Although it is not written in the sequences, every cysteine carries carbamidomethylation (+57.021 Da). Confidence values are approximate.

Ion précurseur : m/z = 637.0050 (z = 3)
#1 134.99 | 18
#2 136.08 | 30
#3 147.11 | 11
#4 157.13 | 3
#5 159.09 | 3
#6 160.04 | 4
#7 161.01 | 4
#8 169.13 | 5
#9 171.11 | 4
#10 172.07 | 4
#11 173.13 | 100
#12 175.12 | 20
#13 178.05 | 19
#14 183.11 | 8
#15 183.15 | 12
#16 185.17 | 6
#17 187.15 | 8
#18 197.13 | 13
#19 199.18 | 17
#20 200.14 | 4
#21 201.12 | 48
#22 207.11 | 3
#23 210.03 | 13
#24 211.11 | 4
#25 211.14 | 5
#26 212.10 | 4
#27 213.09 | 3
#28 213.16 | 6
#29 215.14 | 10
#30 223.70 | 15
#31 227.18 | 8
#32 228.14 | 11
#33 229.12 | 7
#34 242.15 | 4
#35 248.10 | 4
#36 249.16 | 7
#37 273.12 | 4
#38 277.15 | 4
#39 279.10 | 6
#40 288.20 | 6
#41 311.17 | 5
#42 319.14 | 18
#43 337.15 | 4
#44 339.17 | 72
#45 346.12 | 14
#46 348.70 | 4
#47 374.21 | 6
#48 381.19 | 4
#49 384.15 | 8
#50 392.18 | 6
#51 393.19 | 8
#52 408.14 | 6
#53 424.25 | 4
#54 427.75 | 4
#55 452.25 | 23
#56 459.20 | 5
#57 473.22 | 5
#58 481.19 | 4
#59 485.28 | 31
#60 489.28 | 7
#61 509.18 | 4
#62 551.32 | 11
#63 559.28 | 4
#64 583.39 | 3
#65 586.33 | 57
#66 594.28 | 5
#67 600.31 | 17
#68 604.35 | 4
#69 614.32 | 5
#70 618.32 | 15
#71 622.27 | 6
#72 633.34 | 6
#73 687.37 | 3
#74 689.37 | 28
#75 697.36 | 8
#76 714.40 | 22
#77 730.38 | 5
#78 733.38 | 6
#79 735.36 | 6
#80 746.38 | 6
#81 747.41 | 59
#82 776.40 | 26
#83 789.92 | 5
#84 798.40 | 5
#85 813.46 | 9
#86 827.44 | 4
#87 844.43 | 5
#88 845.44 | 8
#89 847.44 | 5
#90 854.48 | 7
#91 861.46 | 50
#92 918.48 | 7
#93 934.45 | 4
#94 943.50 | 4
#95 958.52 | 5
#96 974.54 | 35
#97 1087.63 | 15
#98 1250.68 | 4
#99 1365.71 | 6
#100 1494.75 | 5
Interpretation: SLLTEDYLLNPNNFKK 99%
Modifications: none | Molecular formula: C87H137N21O27 | Calculated mass: 1907.9993 Da | Error: -3.2 ppm | From protein: Chromatin structure-remodeling complex subunit RSC4 (RSC4, Q02206) | Residues: 371-386 | Observed mass: 1907.993 Da | Order taken from the database: S1-L2, P11-K15
Fragment assignments: 136.08 is Y immonium; 147.11 is y1; 173.13 is a2; 183.11 is b2-H2O; 201.12 is b2; 346.12 is int. TED; 374.21 is y6++; 633.34 is y5-NH3; 730.38 is y6-NH3; 747.41 is y6; 798.40 is y13++; 844.43 is y7-NH3; 861.46 is y7; 974.54 is y8; 1087.63 is y9; 1250.68 is y10; 1365.71 is y11; 1494.75 is y12

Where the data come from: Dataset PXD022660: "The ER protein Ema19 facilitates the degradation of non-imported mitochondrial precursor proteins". The study covers Chlamydomonas reinhardtii and Saccharomyces cerevisiae. The sample: material: cell lysate; medium: full medium with 2% glucose; extract: GFP-Trap co-immunoprecipitation, on-bead tryptic digest. The enzyme used for digestion was trypsin. Instrument of acquisition: Q Exactive HF. These are deconvoluted peaks, so an ion of higher charge, the precursor included, can appear at its 1+ m/z.